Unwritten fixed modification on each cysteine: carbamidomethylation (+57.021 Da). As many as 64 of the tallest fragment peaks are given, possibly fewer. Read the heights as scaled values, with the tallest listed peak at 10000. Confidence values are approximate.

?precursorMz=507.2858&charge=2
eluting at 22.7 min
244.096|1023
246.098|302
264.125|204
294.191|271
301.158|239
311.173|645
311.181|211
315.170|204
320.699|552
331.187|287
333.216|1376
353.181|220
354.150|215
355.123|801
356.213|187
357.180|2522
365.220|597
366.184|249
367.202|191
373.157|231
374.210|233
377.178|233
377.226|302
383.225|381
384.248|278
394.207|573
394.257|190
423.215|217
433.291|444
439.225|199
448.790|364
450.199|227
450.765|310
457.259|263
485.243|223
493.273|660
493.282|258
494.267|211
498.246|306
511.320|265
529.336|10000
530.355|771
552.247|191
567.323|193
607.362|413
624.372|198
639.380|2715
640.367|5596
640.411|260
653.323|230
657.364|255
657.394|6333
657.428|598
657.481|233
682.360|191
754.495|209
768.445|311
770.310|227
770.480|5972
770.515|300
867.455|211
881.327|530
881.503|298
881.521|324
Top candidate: GGEIQPVSVK (0.99)
Mods: none; Elemental formula: C44H76N12O15; Error: +1.7 ppm; Intensity explained: 69%; Cleavages seen: 5 of 9; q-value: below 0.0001; Protein match: 10 kDa heat shock protein, mitochondrial (HSPE1, P61604); Taxon: Homo sapiens; Stretches of unproven order: G1-E3, P6-V7, S8-V9
Peak annotations:
244.096 → b3
333.216 → y3
357.180 → b4
377.226 → y7-NH3^2
485.243 → b5
511.320 → y5-H2O
529.336 → y5
639.380 → y6-H2O
640.367 → y6-NH3
657.394 → y6
770.480 → y7
867.455 → b9
881.503 → y8-H2O

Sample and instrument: Taxon: Homo sapiens. Recorded for this sample: strain: HEK293T; material: cell lysate; extract: TiO2 phosphopeptide enrichment. For digestion, trypsin was used.